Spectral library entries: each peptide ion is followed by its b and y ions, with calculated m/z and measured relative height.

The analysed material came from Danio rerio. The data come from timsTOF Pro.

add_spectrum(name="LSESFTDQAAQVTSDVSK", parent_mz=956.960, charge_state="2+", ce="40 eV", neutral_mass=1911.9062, ions=[(234.145, 446, "y2"), (330.166, 845, "b3"), (333.213, 353, "y3"), (417.198, 599, "b4"), (448.240, 953, "y4"), (535.272, 999, "y5"), (564.266, 661, "b5"), (636.320, 692, "y6"), (665.314, 645, "b6"), (735.388, 799, "y7"), (780.341, 615, "b7"), (863.447, 138, "y8"), (908.400, 307, "b8"), (934.484, 830, "y9"), (979.437, 384, "b9"), (1005.521, 553, "y10"), (1050.474, 138, "b10"), (1133.580, 169, "y11"), (1178.532, 138, "b11"), (1248.607, 292, "y12"), (1349.654, 138, "y13")])

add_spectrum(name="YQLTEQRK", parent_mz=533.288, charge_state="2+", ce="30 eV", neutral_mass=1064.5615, ions=[(292.129, 186, "b2"), (303.214, 173, "y2"), (405.213, 250, "b3"), (431.272, 186, "y3"), (506.261, 88, "b4"), (560.315, 703, "y4"), (635.304, 83, "b5"), (661.363, 903, "y5"), (774.447, 999, "y6"), (902.505, 163, "y7")])

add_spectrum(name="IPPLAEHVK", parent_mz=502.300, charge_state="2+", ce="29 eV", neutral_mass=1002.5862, ions=[(211.144, 140, "b2"), (246.181, 140, "y2"), (308.197, 67, "b3"), (383.240, 262, "y3"), (421.281, 262, "b4"), (492.318, 70, "b5"), (512.283, 568, "y4"), (583.320, 287, "y5"), (696.404, 220, "y6"), (758.420, 29, "b7"), (793.457, 999, "y7"), (890.509, 134, "y8")])

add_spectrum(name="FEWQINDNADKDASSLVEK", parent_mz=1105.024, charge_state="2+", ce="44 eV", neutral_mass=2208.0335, ions=[(463.198, 264, "b3"), (488.308, 970, "y4"), (575.340, 676, "y5"), (591.256, 999, "b4"), (704.340, 353, "b5"), (733.409, 264, "y7"), (933.410, 617, "b7"), (976.531, 617, "y9"), (1118.490, 705, "b9"), (1276.638, 735, "y12")])

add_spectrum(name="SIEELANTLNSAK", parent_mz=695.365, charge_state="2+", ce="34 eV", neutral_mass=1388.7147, ions=[(201.123, 338, "b2"), (330.166, 261, "b3"), (419.225, 392, "y4"), (459.209, 999, "b4"), (532.309, 184, "y5"), (572.293, 400, "b5"), (633.357, 323, "y6"), (643.330, 238, "b6"), (747.400, 392, "y7"), (757.373, 415, "b7"), (818.437, 100, "y8"), (931.521, 392, "y9"), (1060.563, 215, "y10"), (1189.606, 261, "y11")])

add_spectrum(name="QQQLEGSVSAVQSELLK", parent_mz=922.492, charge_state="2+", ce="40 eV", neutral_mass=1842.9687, ions=[(257.124, 500, "b2"), (373.281, 736, "y3"), (385.183, 805, "b3"), (498.267, 999, "b4"), (502.324, 638, "y4"), (589.356, 860, "y5"), (627.310, 736, "b5"), (684.331, 500, "b6"), (717.414, 902, "y6"), (771.363, 763, "b7"), (816.483, 513, "y7"), (870.432, 319, "b8"), (887.520, 347, "y8"), (957.464, 139, "b9"), (974.552, 791, "y9"), (1028.501, 513, "b10"), (1073.620, 319, "y10"), (1127.569, 597, "b11"), (1160.652, 611, "y11"), (1217.674, 736, "y12"), (1255.628, 361, "b12"), (1342.660, 444, "b13"), (1346.716, 125, "y13"), (1459.800, 486, "y14")])

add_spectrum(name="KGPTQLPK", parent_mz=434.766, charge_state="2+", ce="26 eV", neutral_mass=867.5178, ions=[(244.166, 484, "y2"), (357.250, 137, "y3"), (384.224, 358, "b4"), (485.308, 137, "y4"), (512.283, 610, "b5"), (586.356, 116, "y5"), (625.367, 999, "b6"), (683.409, 421, "y6"), (722.420, 315, "b7"), (740.430, 536, "y7")])

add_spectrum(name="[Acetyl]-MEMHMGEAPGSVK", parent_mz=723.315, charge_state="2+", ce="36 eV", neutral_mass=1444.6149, ions=[(246.181, 125, "y2"), (303.101, 589, "b2"), (333.213, 262, "y3"), (390.235, 149, "y4"), (434.141, 452, "b3"), (487.287, 999, "y5"), (558.325, 196, "y6"), (571.200, 743, "b4"), (687.367, 107, "y7"), (702.241, 250, "b5"), (744.389, 54, "y8"), (759.262, 77, "b6"), (875.429, 274, "y9"), (888.305, 250, "b7"), (959.342, 137, "b8"), (1012.488, 59, "y10"), (1056.395, 131, "b9"), (1113.416, 137, "b10"), (1143.529, 77, "y11"), (1200.448, 184, "b11")])

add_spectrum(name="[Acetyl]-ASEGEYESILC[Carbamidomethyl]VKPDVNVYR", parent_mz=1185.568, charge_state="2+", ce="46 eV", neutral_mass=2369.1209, ions=[(330.130, 245, "b3"), (338.182, 958, "y2"), (387.151, 877, "b4"), (516.194, 795, "b5"), (551.294, 918, "y4"), (650.362, 958, "y5"), (679.257, 999, "b6"), (765.389, 428, "y6"), (808.300, 449, "b7"), (862.442, 510, "y7"), (895.332, 836, "b8"), (990.537, 367, "y8"), (1008.416, 897, "b9"), (1089.605, 632, "y9"), (1121.500, 816, "b10"), (1249.636, 204, "y10"), (1281.530, 184, "b11"), (1605.746, 754, "b14")])

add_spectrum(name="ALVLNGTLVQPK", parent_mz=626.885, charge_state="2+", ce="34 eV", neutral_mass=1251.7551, ions=[(185.128, 240, "b2"), (244.166, 280, "y2"), (284.197, 853, "b3"), (372.224, 726, "y3"), (397.281, 186, "b4"), (471.293, 813, "y4"), (511.324, 213, "b5"), (568.345, 127, "b6"), (584.377, 999, "y5"), (669.393, 340, "b7"), (685.424, 266, "y6"), (742.446, 586, "y7"), (856.489, 500, "y8"), (969.573, 799, "y9"), (1068.641, 146, "y10")])